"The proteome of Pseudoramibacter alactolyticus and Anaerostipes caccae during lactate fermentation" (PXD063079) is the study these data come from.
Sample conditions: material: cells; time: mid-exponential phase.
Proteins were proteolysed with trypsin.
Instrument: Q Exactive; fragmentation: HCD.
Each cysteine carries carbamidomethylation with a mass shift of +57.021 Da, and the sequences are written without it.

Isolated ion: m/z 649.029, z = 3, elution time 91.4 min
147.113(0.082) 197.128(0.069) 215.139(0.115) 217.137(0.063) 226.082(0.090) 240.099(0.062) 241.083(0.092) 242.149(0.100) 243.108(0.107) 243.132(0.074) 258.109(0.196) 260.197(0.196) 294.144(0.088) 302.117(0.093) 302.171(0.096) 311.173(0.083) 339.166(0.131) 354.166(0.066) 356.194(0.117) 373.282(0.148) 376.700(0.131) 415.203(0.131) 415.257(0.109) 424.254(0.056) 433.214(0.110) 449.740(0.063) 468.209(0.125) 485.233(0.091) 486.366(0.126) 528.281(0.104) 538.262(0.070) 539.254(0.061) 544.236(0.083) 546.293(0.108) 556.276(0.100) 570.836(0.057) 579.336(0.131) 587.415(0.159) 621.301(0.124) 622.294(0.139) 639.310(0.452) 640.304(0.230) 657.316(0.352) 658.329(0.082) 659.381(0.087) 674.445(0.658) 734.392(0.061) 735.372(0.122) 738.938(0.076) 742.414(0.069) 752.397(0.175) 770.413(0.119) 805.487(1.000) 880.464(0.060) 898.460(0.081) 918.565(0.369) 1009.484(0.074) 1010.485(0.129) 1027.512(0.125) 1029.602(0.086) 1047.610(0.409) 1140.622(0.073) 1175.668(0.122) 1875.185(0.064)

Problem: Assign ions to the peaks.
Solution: 147.11: y(1)+, 260.20: y(2)+, 373.28: y(3)+, 486.37: y(4)+, 587.42: y(5)+, 674.45: y(6)+, 805.49: y(7)+, 918.57: y(8)+, 1047.61: y(9)+, 1175.67: y(10)+, 243.11: b(2)+, 356.19: b(3)+, 485.23: b(4)+, 556.28: b(5)+, 657.32: b(6)+, 770.41: b(7)+, 898.46: b(8)+, 1027.51: b(9)+, 1029.60: y(9)-H2O+, 579.34: y(10)-H2O++, 226.08: b(2)-NH3+, 339.17: b(3)-NH3+, 468.21: b(4)-NH3+, 538.26: b(5)-H2O+, 539.25: b(5)-NH3+, 639.31: b(6)-H2O+, 640.30: b(6)-NH3+, 752.40: b(7)-H2O+, 880.46: b(8)-H2O+, 1009.48: b(9)-H2O+, 1010.49: b(9)-NH3+, 528.28: a(5)+, 742.41: a(7)+, 197.13: internal-TL-H2O, 215.14: internal-TL, 240.10: internal-QE-H2O, 242.15: internal-LQ, 243.13: internal-IE, 258.11: internal-QE, 302.17: internal-STL, 415.26: internal-STLI, 433.21: internal-IMST

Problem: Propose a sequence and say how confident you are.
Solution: QNIEATLQEIMSTLILK [99%]

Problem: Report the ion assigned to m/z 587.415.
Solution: That's y(5)+ at m/z 587.415, in other words the last 5 residues (TLILK), charge 1+.

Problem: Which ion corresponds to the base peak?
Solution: For m/z 805.487, the assignment is y(7)+: the last 7 residues (MSTLILK), charge 1+.

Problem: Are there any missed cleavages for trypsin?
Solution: No missed cleavages.

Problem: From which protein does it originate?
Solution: Lipid kinase, YegS/Rv2252/BmrU family (ANACAC_03444, B0MIJ0, Anaerostipes caccae), residues 22 to 38.